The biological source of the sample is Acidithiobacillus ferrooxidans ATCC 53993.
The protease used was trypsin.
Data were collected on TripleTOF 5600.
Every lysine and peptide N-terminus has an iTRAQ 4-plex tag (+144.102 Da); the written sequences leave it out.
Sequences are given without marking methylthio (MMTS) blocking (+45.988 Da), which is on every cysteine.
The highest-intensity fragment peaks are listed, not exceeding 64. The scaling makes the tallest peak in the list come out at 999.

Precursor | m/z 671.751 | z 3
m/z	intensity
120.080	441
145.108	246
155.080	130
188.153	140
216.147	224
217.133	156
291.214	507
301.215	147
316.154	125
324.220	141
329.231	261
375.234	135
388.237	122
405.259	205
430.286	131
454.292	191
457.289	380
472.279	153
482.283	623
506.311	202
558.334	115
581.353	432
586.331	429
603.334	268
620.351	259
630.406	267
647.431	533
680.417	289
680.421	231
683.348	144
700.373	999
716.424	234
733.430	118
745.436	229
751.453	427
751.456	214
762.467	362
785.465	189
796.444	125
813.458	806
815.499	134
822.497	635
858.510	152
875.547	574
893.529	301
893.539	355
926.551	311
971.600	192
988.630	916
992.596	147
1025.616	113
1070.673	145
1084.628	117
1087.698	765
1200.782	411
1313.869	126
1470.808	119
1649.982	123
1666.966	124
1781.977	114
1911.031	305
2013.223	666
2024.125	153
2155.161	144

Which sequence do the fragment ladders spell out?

A precursor at m/z 671.751 with charge 3+ means a neutral mass of 2012.231 Da.

The y series is read from the C-terminus and starts from water plus a proton (19.018):
y1 291.214: +272.196 = K(+144.10)
y(n) 647.431: +356.217 = an unassigned stretch
y(n) 762.467: +115.036 = D
y(n) 875.547: +113.080 = L/I
y(n) 988.630: +113.083 = L/I
y(n) 1087.698: +99.068 = V
y(n) 1200.782: +113.084 = L/I
y(n) 1313.869: +113.087 = L/I
From the final y ion to the full peptide (MH+): 699.37 = an unassigned stretch

Start at 1.007 (a proton) and follow the b series from the N-terminus:
b1 216.147: +215.140 = A with the terminal +144.10
b2 329.231: +113.084 = L/I
b3 457.289: +128.058 = Q
b4 586.331: +129.042 = E
b5 700.373: +114.042 = N
b6 813.458: +113.085 = L/I
b7 926.551: +113.093 = L/I
b8 1025.616: +99.065 = V

What the steps support is ALQENLLVLLD[356.217]K; they leave the rest open. L is written for L/I.

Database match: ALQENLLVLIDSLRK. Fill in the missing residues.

- SLR: calculated 356.217, observed 356.217
The whole peptide comes to 2012.224 Da, against 2012.231 measured.

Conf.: 99%
Fragment matches: 291.214 = y1 +K, 647.431 = y4 +SLR, 324.220 = y4++, 762.467 = y5 +D, 875.547 = y6 +I, 988.630 = y7 +L, 1087.698 = y8 +V, 1200.782 = y9 +L, 1313.869 = y10 +L, 216.147 = b1 +A, 329.231 = b2 +L, 457.289 = b3 +Q, 586.331 = b4 +E, 700.373 = b5 +N, 813.458 = b6 +L, 926.551 = b7 +L, 1025.616 = b8 +V, 430.286 = y2-NH3, 630.406 = y4-NH3, 745.436 = y5-NH3, 858.510 = y6-NH3, 971.600 = y7-NH3, 1070.673 = y8-NH3, 683.348 = b5-NH3, 796.444 = b6-NH3, 188.153 = a1, 558.334 = a4, 785.465 = a6, 2013.223 = precursor, 145.108 = whole tag